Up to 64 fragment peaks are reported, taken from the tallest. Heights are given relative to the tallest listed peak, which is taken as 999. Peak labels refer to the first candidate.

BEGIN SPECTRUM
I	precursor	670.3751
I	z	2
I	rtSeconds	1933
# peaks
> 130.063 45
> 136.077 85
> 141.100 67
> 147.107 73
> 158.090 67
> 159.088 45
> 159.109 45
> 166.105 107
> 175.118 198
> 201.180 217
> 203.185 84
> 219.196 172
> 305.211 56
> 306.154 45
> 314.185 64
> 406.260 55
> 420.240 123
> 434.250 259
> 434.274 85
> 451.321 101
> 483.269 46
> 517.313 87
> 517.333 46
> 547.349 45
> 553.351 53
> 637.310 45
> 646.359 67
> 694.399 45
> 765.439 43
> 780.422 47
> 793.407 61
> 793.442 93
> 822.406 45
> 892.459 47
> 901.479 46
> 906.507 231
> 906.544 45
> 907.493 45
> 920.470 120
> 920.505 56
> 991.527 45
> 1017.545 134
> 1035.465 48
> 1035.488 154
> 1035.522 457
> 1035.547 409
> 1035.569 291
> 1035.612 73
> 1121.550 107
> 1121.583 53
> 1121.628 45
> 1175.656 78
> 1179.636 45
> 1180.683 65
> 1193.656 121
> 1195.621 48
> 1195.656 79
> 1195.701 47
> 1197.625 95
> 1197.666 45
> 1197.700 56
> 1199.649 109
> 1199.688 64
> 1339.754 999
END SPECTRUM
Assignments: 175.118 -> y1 +R, 517.313 -> y5, 646.359 -> y6 +E, 793.407 -> y7 +F, 906.507 -> y8 +L, 434.250 -> b1 +[iTRAQ8plex]-E, 547.349 -> b2 +L, 694.399 -> b3 +F, 158.090 -> y1-NH3, 314.185 -> y3-NH3, 892.459 -> b5-H2O, 991.527 -> b6-H2O, 406.260 -> a1, 1339.754 -> p, 305.211 -> whole tag
Proposed peptide: [iTRAQ8plex]-ELFESVGVR
ID confidence: very strong
Alternatives: none
Monoisotopic mass: 1338.7450 Da; Matched intensity: 33%; Bond coverage: 5 of 8; Protein: Sacsin molecular chaperone (SACS, A0ABI7Y299); Protein positions: 2391-2399; Protein's organism: Felis catus

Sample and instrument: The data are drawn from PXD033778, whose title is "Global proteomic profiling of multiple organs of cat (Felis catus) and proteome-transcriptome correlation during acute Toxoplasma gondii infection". The sample comes from Felis catus. The sample: time: 7 days post-infection. The sample was digested using trypsin. These spectra were measured on TripleTOF 5600.